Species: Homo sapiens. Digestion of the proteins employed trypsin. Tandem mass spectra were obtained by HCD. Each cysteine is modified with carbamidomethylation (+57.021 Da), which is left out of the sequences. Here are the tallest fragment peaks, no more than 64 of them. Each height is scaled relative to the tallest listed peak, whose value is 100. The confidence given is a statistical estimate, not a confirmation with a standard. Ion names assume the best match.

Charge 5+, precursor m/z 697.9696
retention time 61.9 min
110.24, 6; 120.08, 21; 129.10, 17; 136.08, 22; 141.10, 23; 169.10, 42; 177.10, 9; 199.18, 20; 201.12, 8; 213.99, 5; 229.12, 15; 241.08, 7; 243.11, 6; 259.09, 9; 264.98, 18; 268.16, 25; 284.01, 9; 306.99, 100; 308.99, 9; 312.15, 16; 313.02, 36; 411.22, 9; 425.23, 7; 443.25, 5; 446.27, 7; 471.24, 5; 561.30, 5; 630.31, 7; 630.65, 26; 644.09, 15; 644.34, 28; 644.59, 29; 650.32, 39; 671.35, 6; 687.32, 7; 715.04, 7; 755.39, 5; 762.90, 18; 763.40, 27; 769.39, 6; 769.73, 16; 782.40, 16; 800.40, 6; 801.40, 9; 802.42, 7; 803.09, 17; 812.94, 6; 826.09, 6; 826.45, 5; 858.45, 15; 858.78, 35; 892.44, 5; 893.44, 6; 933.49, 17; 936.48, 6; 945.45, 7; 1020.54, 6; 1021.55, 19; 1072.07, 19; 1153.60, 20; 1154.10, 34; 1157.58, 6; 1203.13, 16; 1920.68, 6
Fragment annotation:
  650.32 y5
  763.40 y6 +L
  892.44 y7 +E
  1020.54 y8 +K
  1157.58 y9 +H
  936.48 y14++
  1021.55 y16++ +GL
  1072.07 y17++ +T
  715.04 y17+++
  1153.60 y18++ +Y
  769.39 y18+++
  1203.13 y19++ +V
  802.42 y19+++
  826.09 y20+++ +A
  858.45 y21+++ +P
  229.12 b2 +ID
  443.25 b4 +LT
  671.35 b6 +VE
  800.40 b7 +E
  129.10 y1-H2O
  425.23 b4-H2O
  782.40 b7-H2O
  201.12 a2
  268.16 PAV internal
  411.22 ELPA internal
  471.24 VEEL internal
  120.08 imm F
  136.08 imm Y
  858.78 y21+++ isotope
  893.44 y7 isotope
  1154.10 y18++ isotope
Candidate peptides:
- IDLTVEELPAVYTGLFYKLYHKELPENYK (0.99)
Modifications: none
Elemental formula: C166H249N35O47
Theoretical neutral mass: 3484.8170 Da
Mass error: -1.5 ppm
Organism: Homo sapiens